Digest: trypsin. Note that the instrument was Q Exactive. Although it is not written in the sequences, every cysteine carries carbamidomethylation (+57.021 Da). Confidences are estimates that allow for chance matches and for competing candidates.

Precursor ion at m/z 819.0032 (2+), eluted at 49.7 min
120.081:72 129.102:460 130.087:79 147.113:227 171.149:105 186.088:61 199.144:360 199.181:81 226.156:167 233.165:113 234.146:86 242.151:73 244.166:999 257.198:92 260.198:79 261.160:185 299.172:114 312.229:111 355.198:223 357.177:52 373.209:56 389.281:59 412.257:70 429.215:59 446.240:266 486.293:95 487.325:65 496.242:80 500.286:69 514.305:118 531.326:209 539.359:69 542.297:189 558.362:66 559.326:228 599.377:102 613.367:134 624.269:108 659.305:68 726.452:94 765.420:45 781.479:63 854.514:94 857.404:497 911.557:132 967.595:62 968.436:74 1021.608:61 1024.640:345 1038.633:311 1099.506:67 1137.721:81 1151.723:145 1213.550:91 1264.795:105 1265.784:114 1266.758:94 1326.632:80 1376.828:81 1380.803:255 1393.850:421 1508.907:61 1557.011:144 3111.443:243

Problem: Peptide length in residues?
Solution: It contains 14 residues.

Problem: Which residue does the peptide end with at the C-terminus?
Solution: Lysine, written K.

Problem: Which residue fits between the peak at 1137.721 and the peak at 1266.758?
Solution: The spacing of 129.037 matches glutamate (E), whose residue mass is 129.043.

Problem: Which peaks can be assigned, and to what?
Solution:
129.102 → y1-H2O
130.087 → y1-NH3
147.113 → y1
226.156 → y2-H2O
242.151 → int. LQ
244.166 → y2
257.198 → b2
355.198 → y3-H2O
357.177 → int. NEI
373.209 → y3
486.293 → y4
500.286 → b4
599.377 → y5
613.367 → b5
726.452 → b6
854.514 → b7
911.557 → y8
967.595 → b8
1021.608 → b9-NH3
1024.640 → y9
1038.633 → b9
1137.721 → y10
1151.723 → b10
1264.795 → b11
1266.758 → y11
1376.828 → b12-NH3
1380.803 → y12
1393.850 → b12
1508.907 → y13

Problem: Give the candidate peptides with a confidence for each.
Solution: KKNEILQLAILEPK - firm, 99%
Likely co-fragmented peptide: VVIINNQPTYFDSK, 2+, precursor 819.43. Ions: b2 199.144, y2 234.146, b3 312.229, y4 496.242, b5 539.359, y5 659.305, y7 857.404, y9 1099.506, y10 1213.550, y11 1326.632